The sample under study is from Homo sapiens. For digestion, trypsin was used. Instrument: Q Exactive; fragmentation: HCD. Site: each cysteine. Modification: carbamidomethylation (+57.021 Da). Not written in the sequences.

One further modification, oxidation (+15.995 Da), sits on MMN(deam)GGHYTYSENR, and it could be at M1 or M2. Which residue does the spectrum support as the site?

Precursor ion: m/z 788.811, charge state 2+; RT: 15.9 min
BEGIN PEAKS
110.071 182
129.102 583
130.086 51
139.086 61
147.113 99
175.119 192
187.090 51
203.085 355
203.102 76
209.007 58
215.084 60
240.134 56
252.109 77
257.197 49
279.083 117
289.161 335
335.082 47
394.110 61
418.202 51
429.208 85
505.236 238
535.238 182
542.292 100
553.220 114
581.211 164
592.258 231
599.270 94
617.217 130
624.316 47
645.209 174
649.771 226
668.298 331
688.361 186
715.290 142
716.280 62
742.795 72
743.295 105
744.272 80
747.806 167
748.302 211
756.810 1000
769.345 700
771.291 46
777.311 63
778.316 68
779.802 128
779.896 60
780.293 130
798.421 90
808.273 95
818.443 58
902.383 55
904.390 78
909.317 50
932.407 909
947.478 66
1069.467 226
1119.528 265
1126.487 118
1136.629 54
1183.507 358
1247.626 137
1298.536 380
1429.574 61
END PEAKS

It is M1, and not M2, that fits y12^2 at 715.290 and y12 at 1429.574. The modification resides on M1; written in full, M(ox)MN(deam)GGHYTYSENR.

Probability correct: 0.95
Peak annotations:
- parent-CH4SO^2, 756.810
- y7, 932.407
- y6, 769.345
- y11, 1298.536
- y10, 1183.507
- y2, 289.161
- y5, 668.298
- y4, 505.236
- y10^2, 592.258
- y11^2, 649.771
- y8, 1069.467
- y1, 175.119
- imm. H, 110.071
- y8^2, 535.238
- b6, 645.209
- b6-CH4SO, 581.211
- y12^2, 715.290
- parent-NH3^2, 780.293
- a6, 617.217
- parent-H2O^2, 779.802
- y9, 1126.487
- b2, 279.083
- b7, 808.273
- b7-CH4SO, 744.272
- GGH internal, 252.109
- y12, 1429.574
- b3, 394.110
- b2-CH4SO, 215.084
- y3, 418.202
- b8, 909.317